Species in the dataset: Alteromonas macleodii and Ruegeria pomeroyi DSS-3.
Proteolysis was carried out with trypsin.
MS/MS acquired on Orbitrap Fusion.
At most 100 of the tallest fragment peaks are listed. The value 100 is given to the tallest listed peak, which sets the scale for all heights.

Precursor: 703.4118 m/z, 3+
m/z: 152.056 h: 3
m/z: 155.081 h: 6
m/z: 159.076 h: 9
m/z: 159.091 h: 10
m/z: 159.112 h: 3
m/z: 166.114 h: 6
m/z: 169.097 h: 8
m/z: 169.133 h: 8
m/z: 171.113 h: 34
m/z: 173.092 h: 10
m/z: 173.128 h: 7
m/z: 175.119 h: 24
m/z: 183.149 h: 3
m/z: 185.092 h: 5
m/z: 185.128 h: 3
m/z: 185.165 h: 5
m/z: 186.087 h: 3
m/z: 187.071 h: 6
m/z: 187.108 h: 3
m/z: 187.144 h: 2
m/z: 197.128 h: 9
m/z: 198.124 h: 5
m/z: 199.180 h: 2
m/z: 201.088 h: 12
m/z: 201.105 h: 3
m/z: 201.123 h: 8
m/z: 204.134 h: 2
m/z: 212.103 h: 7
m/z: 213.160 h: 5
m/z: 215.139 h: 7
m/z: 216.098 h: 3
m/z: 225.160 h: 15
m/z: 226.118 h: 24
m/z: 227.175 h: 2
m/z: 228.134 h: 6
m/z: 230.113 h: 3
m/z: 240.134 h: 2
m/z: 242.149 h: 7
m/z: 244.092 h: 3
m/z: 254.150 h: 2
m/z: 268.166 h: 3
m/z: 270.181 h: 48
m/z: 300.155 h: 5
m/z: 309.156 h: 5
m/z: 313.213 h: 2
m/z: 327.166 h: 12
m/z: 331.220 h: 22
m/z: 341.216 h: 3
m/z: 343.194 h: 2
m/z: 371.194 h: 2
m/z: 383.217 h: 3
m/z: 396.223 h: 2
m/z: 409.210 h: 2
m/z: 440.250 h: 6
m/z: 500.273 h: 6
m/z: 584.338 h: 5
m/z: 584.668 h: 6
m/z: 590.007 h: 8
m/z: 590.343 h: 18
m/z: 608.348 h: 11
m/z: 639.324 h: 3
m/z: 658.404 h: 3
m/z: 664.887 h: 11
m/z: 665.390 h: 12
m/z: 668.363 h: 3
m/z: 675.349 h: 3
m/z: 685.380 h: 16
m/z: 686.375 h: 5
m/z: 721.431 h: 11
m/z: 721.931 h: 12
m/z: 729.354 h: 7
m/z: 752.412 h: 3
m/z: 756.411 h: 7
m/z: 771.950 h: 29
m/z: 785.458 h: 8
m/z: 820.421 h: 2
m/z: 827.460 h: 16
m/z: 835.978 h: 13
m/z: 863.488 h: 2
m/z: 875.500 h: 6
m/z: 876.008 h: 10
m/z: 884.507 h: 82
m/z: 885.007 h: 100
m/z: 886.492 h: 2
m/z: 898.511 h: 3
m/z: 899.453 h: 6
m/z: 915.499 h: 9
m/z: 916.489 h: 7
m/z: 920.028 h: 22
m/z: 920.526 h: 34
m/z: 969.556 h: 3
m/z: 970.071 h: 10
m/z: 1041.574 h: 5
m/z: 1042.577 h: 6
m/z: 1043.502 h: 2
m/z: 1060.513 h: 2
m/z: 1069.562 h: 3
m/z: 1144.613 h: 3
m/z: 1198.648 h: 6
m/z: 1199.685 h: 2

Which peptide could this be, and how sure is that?
GLVAPQTLIAQTATLLADRR
Confidence: 99%

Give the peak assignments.
y2++ (166.114); b2+ (171.113); y1+ (175.119); int VAP (268.166); b3+ (270.181); int PQT-H2O (309.156); int PQT (327.166); y2+ (331.220); b4+ (341.216); int VAPQ (396.223); int PQTL (440.250); y11++ (608.348); y12++ (664.887); y12++ 13C (665.390); y13++ (721.431); y13++ 13C (721.931); y14++ (771.950); y15++ (835.978); y16-H2O++ (875.500); y16-H2O++ 13C (876.008); y16++ (884.507); y16++ 13C (885.007); y8-NH3+ (898.511); y17++ (920.028); y17++ 13C (920.526); y18++ (969.556); y11-NH3+ (1198.648)
Probable co-eluting peptide: AEVAGPGFLNLTLAAPVWQR (3+), giving b2+ (201.088); b3+ (300.155); b4+ (371.194); y5+ (685.380); b8+ (729.354); y6+ (756.411); b11+ (1069.562)